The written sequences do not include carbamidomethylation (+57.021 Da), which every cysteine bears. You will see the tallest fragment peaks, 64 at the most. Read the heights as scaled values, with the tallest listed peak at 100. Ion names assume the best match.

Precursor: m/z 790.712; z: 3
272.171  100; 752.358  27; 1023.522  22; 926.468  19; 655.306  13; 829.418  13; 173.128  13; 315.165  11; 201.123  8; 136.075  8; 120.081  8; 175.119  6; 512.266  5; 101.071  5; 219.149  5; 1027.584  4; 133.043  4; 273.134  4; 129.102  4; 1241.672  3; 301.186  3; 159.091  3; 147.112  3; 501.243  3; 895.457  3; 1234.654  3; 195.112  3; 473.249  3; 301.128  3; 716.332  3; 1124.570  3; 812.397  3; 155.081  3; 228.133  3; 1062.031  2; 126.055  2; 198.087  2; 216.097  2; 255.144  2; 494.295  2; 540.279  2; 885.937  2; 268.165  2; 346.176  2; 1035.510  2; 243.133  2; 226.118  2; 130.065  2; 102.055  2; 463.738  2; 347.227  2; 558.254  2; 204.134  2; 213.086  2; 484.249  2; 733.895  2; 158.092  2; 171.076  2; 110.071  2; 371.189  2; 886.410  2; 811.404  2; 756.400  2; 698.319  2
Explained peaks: imm(Q) at 101.071; imm(E) at 102.055; imm(F) at 120.081; imm(C(cam)) at 133.043; y1-NH3 at 158.092; imm(W) at 159.091; a2 at 173.128; y1 at 175.119; internal-PP at 195.112; internal-SQ-H2O at 198.087; b2 at 201.123; internal-PD at 213.086; internal-SQ at 216.097; internal-IN at 228.133; internal-LE at 243.133; y2-NH3 at 255.144; y2 at 272.171; internal-NW-CO at 273.134; internal-NW at 301.128; b3 at 315.165; internal-PFT at 346.176; internal-QLE at 371.189; y8²⁺ at 463.738; a4 at 473.249; y4 at 484.249; b4 at 501.243; y9²⁺ at 512.266; internal-PPPFT at 540.279; internal-PFTPD at 558.254; internal-PPFTPD at 655.306; b6-H2O at 698.319; b6 at 716.332; b7-H2O at 811.404; b7-NH3 at 812.397; b7 at 829.418; y8 at 926.468; y9 at 1023.522; y10 at 1124.570
Likeliest peptide: SINWSQLEAGCTPPPFTPDPR, probability 0.99
Modified residues: only the fixed ones
Chemical formula: C105H156N28O33S
Theoretical neutral mass: 2369.1110 Da
Intensity explained: 75%
Bond coverage: 11 of 20
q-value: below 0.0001
Protein match: G protein-coupled receptor kinase (LOC116288429, A0A6P8H432)
Residues whose order the peaks leave open: S1-I2, S5-Q6, E8-C11, P14-T17, P18-D19

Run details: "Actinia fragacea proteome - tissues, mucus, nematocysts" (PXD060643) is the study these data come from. The sample material stems from Actinia fragacea. Sample details: material: nematocysts; extract: SDT buffer protein extract, trypsin digest. Proteolysis: trypsin. The data come from Q Exactive HF.